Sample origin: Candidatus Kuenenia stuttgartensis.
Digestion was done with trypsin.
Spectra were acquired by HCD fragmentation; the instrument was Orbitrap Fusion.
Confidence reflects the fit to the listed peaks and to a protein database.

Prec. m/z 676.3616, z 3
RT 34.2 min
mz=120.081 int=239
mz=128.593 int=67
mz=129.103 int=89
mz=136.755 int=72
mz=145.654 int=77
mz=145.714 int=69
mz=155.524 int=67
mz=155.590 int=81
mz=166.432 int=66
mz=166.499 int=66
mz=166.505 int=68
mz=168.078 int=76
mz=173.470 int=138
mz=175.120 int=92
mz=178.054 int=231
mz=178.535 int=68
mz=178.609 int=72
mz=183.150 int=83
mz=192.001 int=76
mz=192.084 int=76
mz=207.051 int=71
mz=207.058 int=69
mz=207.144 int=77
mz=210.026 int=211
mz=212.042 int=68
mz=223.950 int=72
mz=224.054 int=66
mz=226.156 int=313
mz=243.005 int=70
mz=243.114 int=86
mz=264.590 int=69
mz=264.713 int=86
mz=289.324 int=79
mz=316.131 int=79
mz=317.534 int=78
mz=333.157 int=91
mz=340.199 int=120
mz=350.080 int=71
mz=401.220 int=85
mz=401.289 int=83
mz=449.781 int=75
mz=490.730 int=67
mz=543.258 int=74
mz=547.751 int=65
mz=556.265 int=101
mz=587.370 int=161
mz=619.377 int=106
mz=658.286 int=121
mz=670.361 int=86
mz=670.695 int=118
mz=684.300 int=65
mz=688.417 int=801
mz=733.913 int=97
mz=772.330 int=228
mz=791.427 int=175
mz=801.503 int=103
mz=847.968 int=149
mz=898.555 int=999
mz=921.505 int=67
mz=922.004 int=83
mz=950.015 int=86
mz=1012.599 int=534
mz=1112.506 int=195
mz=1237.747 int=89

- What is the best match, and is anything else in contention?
  QGFLDDNPKNPITWLIR
Estimated probability: 0.99
Alternatives: n/a

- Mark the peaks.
  F immonium 120.081, b2-H2O 168.078, y1 175.120, internal PK 226.156, b3-NH3 316.131, b3 333.157, internal NPK 340.199, internal ITW 401.220, y3 401.289, y7²⁺ 449.781, b5-H2O 543.258, b10-H2O²⁺ 556.265, y4 587.370, y10²⁺ 619.377, b6-H2O 658.286, precursor-H2O³⁺ 670.361, precursor-NH3³⁺ 670.695, y5 688.417, y12²⁺ 733.913, b7-H2O 772.330, y13²⁺ 791.427, y6 801.503, y14²⁺ 847.968, y7 898.555, y15²⁺ 921.505, y15²⁺ iso1 922.004, y16²⁺ 950.015, y8 1012.599, b10-NH3 1112.506, y10 1237.747

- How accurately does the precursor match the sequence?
  m/z (calc) = 676.3618; error = -0.3 ppm.

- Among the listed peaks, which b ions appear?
  b3.

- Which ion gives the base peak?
  The ion at m/z 898.555 is y7, corresponding to the last 7 residues (PITWLIR), charge 1+.